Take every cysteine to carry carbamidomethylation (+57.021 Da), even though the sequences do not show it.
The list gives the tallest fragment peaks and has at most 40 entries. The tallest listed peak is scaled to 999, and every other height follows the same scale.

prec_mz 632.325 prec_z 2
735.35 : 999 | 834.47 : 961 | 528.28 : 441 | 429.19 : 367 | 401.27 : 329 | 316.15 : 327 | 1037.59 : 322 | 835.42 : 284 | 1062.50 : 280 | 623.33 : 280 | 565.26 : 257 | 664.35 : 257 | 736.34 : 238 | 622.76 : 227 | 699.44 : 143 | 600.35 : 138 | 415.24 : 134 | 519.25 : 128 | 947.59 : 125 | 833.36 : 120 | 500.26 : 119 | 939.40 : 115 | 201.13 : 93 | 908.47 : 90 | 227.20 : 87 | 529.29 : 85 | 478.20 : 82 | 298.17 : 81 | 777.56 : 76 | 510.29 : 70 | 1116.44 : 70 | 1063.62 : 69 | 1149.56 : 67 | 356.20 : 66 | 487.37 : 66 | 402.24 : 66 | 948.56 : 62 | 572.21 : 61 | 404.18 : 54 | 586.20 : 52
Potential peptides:
* ILEMLVSEDSK: 99%
Chemical formula: C54H94N12O20S | Calculated mass: 1262.6428 Da | Matched intensity: 26% | Bonds covered: 6 of 10 | Organism: Prymnesium parvum
Annotation:
478.20	y4
565.26	y5 +S
664.35	y6 +V
777.56	y7 +L
908.47	y8 +M
1037.59	y9 +E
519.25	y9^2
227.20	b2 +IL
356.20	b3 +E
487.37	b4 +M
600.35	b5 +L
699.44	b6 +V
510.29	y9-H2O^2
623.33	p-H2O^2

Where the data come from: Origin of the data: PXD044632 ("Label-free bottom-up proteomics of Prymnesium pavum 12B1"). This sample is of Prymnesium parvum origin. The sample: strain: 12B1; material: lyophilized cell pellet; extract: tryptic peptides (urea/SDS lysate). Digested with trypsin. The mass spectrometer used was Orbitrap Fusion, with CID as the fragmentation method. MS2 resolution: low (0.5 m/z tolerance).